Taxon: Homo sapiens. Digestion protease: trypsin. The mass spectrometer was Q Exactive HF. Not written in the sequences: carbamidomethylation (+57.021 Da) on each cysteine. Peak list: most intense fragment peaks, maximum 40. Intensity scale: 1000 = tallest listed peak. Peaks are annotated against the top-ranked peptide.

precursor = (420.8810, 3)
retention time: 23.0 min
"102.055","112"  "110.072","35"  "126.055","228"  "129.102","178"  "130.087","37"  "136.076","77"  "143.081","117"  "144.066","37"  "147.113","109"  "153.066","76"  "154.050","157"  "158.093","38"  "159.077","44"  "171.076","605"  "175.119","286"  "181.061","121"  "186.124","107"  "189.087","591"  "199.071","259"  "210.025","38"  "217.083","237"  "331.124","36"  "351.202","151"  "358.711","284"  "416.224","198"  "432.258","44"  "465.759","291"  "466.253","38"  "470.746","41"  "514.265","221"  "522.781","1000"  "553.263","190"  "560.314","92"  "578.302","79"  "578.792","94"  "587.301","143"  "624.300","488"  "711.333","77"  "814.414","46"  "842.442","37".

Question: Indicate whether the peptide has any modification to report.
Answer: No, nothing to report.

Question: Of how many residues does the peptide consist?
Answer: Residues: 12.

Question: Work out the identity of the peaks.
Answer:
175.119  y1 +R
432.258  y4 +GSI
560.314  y6 +GA
358.711  y7²⁺ +R
416.224  y8²⁺ +D
465.759  y9²⁺ +V
522.781  y10²⁺ +N
587.301  y11²⁺ +E
217.083  b2 +SE
331.124  b3 +N
158.093  y1-NH3
814.414  y8-NH3
514.265  y10-NH3²⁺
578.302  y11-H2O²⁺
578.792  y11-NH3²⁺
199.071  b2-H2O
189.087  a2
102.055  imm(E)

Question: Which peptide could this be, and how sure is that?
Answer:
1. SENVDRGAGSIR | confident

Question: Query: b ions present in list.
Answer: b2 and b3.

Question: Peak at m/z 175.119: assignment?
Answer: The identity of the m/z 175.119 peak is y1: the last residue (R), charge 1+.

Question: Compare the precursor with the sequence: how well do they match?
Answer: The calculated m/z is 420.8812, so the error is -0.5 ppm.